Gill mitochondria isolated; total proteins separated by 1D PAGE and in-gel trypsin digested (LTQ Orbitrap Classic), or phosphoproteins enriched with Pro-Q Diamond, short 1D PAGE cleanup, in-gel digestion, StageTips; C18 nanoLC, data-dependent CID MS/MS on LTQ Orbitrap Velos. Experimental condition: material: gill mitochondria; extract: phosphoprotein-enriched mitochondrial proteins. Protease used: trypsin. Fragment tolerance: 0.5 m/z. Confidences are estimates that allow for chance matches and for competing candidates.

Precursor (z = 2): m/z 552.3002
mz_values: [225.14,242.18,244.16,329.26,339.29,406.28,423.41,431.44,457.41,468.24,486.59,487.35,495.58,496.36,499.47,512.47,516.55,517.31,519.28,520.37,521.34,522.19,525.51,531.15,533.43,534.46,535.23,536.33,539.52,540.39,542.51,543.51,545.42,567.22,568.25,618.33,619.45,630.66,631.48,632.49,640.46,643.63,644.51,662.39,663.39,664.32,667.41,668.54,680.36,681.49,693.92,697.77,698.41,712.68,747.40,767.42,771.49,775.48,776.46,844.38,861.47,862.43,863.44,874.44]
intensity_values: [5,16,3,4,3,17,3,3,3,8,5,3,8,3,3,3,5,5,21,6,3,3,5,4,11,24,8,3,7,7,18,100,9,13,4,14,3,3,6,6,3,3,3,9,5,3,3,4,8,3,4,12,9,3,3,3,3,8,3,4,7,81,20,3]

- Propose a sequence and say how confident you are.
  IQSLESDLAK
Match confidence: 98%
Competing matches: none

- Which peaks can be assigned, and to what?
  225.14: b(2)-NH3
242.18: b(2)
329.26: b(3)
533.43: y(5)
543.51: precursor-H2O²⁺
640.46: b(6)-H2O
662.39: y(6)
663.39: y(6)+i
775.48: y(7)
776.46: y(7)+i
862.43: y(8)
863.44: y(8)+i